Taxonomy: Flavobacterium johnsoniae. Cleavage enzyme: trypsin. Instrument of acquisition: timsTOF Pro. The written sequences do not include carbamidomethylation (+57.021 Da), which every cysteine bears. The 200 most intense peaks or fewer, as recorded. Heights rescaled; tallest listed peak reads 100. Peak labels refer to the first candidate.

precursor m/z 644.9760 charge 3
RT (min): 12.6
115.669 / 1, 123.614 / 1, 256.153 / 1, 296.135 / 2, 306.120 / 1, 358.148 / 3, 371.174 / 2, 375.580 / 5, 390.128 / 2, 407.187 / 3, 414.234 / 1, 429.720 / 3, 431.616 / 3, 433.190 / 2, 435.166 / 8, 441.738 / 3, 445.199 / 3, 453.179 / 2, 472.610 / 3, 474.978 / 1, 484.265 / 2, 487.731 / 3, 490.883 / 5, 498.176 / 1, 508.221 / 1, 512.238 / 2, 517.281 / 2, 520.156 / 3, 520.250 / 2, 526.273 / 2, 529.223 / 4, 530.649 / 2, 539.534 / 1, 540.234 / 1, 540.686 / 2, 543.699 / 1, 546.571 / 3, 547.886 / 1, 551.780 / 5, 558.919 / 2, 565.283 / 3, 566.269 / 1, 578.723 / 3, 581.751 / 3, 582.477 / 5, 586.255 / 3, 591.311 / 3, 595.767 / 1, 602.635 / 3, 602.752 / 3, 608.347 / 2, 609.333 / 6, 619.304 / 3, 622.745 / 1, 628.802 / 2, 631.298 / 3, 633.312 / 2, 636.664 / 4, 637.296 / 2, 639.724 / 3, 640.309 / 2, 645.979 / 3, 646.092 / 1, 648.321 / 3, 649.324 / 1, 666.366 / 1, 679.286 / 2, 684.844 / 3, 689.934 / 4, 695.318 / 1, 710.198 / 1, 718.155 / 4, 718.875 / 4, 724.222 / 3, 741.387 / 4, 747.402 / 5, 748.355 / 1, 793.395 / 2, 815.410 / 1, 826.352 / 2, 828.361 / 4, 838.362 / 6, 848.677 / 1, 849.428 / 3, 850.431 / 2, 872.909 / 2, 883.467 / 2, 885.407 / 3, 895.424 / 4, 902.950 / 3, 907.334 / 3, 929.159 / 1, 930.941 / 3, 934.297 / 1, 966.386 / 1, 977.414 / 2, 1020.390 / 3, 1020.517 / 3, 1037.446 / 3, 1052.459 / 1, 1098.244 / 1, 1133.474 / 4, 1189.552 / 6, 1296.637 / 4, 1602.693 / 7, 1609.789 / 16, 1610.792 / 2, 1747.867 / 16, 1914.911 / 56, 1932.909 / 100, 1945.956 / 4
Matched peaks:
  296.135 a3
  306.120 b3-H2O
  407.187 b8-H2O++
  435.166 b4-H2O
  441.738 y7++
  453.179 b4
  551.780 y9++
  566.269 b5
  591.311 y5-NH3
  608.347 y5
  637.296 b6
  640.309 y11-NH3++
  828.361 b15-H2O++
  885.407 b16-NH3++
  1296.637 y11
  1602.693 b14
  1609.789 y14
  1610.792 y14 iso1
Candidate sequences: {"EGHEIAGHGYHHYNALK": "90%"}
Calculated monoisotopic mass: 1931.9027 Da; Mass error: +1.8 ppm; Explained intensity: 15%; Bonds covered: 8 of 16; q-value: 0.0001; Precursor neutral mass: 1931.906 Da; Stretches of unproven order: E1-H3, G7-H8, G9-Y10, Y13-N14, A15-K17